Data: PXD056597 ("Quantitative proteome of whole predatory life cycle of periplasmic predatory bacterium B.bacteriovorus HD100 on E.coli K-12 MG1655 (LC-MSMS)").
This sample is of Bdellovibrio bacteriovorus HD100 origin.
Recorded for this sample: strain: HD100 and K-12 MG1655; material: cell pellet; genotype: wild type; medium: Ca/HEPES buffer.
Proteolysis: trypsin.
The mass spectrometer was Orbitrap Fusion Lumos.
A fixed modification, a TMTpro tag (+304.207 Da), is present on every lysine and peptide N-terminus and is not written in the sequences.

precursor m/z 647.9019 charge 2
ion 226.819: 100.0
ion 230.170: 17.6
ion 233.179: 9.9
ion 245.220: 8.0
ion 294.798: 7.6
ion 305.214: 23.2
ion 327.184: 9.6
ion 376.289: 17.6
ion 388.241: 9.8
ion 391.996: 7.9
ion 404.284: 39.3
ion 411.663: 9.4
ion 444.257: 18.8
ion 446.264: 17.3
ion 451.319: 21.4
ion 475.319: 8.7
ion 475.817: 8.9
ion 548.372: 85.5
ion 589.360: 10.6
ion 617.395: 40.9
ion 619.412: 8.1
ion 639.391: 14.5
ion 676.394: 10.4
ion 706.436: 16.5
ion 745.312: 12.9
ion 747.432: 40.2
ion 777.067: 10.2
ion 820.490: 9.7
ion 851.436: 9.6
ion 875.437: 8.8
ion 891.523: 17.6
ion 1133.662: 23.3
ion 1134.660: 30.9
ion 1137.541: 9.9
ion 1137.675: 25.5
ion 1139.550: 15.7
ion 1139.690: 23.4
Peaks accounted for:
548.37 → y2
747.43 → b5
404.28 → b1
305.21 → intact tag
451.32 → y1
891.52 → y6
376.29 → a1
446.26 → y6^2
706.44 → y4
639.39 → precursor-NH3^2
589.36 → b3
676.39 → b4
820.49 → y5
475.32 → b2
619.41 → y3
Plausible peptides:
* VANSAPK (firm)
PTMs: only the fixed ones
Elemental formula: C45[13C]14H101N11[15N]4O16
Calculated mass: 1293.7902 Da
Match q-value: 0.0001
Source protein: ABC-type Dipeptide transport protein, periplasmic (dppA, Q6MQU9)
Position in protein: 278-284
Measured neutral mass: 1293.789 Da